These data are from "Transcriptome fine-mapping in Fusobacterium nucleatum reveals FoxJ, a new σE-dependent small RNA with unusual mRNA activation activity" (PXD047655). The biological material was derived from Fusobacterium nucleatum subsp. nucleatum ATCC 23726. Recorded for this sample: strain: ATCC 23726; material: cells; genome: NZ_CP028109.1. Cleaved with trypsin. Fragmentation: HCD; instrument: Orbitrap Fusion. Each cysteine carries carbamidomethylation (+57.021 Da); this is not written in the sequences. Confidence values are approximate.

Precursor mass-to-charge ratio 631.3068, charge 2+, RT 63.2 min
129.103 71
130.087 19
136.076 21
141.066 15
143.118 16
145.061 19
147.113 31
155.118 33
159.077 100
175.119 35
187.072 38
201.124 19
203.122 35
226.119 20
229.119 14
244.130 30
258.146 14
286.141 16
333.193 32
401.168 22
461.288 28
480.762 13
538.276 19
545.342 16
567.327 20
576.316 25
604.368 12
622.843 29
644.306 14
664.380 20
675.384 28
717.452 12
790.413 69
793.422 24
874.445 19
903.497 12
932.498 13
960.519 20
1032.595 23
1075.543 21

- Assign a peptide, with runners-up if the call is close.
  DAN[Deamidated]GIDVDKWK
Estimated probability: 99%
Other contenders: none close

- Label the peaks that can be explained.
  147.113 (y1 +K); 333.193 (y2 +W); 461.288 (y3 +K); 576.316 (y4 +D); 675.384 (y5 +V); 790.413 (y6 +D); 903.497 (y7 +I); 960.519 (y8 +G); 480.762 (y8^2); 1075.543 (y9 +N[Deamidated]); 538.276 (y9^2); 187.072 (b2 +DA); 129.103 (y1-H2O); 130.087 (y1-NH3); 159.077 (a2); 201.124 (internal ID-CO); 229.119 (internal ID); 244.130 (internal DK); 286.141 (internal N[Deamidated]GI); 401.168 (internal N[Deamidated]GID)